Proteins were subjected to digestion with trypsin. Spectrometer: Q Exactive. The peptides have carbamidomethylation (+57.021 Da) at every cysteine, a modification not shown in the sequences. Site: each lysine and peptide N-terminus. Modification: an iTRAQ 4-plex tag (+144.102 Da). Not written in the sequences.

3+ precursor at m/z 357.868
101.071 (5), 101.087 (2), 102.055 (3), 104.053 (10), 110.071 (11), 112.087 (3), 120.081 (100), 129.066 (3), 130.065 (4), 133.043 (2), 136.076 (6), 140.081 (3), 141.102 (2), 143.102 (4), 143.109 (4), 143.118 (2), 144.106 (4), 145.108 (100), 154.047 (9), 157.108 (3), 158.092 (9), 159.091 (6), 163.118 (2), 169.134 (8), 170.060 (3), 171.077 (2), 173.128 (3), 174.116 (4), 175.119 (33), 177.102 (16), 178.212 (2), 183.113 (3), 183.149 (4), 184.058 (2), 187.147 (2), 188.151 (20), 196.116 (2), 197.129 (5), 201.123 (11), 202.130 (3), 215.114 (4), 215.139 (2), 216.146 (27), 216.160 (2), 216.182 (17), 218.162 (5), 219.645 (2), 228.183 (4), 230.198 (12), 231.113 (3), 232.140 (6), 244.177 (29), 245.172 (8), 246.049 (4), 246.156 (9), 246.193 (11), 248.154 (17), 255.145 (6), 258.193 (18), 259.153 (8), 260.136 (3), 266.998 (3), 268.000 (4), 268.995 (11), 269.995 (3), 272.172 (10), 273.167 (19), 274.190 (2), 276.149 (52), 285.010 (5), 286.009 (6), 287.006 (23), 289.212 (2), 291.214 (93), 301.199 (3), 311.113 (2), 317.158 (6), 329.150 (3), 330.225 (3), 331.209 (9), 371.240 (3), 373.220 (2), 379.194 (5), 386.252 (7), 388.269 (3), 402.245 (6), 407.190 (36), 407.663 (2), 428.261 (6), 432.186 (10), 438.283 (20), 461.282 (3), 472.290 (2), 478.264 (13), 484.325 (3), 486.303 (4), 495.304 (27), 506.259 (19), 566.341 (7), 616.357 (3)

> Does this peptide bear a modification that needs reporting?
No modifications to list.

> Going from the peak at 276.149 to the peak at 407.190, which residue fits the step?
The gap equals 131.041 and corresponds to methionine (M), which has a residue mass of 131.040.

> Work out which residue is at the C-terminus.
K, that is, lysine.

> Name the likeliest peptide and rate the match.
MMVAGFK
Probability correct: 0.99

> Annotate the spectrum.
* 291.214 = y(1)
* 438.283 = y(2)
* 219.645 = y(2) 2+
* 495.304 = y(3)
* 248.154 = y(3) 2+
* 566.341 = y(4)
* 276.149 = b(1)
* 407.190 = b(2)
* 506.259 = b(3)
* 274.190 = y(1)-NH3
* 379.194 = a(2)
* 478.264 = a(3)
* 104.053 = imm M
* 120.081 = imm F
* 145.108 = intact tag

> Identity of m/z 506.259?
The peak at m/z 506.259 belongs to b(3), i.e. the first 3 residues (MMV), charge 1+.

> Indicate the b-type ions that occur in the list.
b1, b2 and b3.

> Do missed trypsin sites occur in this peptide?
No missed sites.